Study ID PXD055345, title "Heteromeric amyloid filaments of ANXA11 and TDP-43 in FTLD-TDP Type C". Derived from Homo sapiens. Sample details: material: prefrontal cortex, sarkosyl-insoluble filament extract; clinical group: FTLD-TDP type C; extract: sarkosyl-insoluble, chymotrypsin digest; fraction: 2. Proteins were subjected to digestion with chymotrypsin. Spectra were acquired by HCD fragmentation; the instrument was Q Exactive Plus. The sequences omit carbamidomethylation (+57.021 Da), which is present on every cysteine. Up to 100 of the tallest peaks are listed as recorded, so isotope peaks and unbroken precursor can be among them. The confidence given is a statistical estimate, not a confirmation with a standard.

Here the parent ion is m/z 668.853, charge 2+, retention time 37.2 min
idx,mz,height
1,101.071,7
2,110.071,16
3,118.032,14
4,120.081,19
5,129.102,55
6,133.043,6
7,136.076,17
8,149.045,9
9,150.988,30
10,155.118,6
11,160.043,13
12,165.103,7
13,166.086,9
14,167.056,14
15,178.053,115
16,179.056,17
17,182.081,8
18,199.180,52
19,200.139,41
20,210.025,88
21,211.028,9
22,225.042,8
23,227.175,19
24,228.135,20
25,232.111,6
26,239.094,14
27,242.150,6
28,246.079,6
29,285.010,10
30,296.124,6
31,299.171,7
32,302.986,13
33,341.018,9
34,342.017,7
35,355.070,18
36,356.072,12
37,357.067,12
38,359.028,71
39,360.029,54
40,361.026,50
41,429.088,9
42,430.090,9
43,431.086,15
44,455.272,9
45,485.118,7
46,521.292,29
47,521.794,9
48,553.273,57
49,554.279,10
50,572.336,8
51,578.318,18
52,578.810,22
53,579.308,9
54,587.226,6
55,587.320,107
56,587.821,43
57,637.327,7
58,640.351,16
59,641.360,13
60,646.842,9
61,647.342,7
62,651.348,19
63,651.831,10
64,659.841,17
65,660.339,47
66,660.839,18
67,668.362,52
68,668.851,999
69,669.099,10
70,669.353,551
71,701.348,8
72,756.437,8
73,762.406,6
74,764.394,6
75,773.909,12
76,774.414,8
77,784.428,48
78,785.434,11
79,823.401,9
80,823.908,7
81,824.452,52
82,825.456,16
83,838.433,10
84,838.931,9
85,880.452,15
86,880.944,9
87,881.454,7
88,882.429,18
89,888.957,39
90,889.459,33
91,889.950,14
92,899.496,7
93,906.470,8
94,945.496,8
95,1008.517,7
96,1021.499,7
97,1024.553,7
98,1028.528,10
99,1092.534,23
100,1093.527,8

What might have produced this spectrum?
NIARSIETRNY
Reliability: high

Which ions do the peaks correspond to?
668.85 [parent^2], 669.35 [parent^2+i], 553.27 [y4], 784.43 [b7], 660.34 [parent-NH3^2], 200.14 [a2], 521.29 [b9^2], 1092.53 [y9-NH3], 228.14 [b2], 660.84 [parent-NH3^2+i], 882.43 [y7], 578.32 [b10^2], 136.08 [imm(Y)], 659.84 [parent-H2O^2], 785.43 [b7+i], 554.28 [y4+i], 521.79 [b9^2+i], 455.27 [b4], 756.44 [a7], 182.08 [y1], 1093.53 [y9-NH3+i], 1021.50 [y8-NH3], 1024.55 [b9-NH3], 299.17 [b3], 296.12 [y2]

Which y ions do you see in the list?
y1, y2, y4 and y7.

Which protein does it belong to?
Protein transport protein Sec31A (SEC31A, O94979), residues 1172 to 1182.

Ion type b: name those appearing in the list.
b2, b3, b4, b7, b9 and b10.

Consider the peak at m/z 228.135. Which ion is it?
The m/z 228.135 peak is b2, meaning the first 2 residues (NI), charge 1+.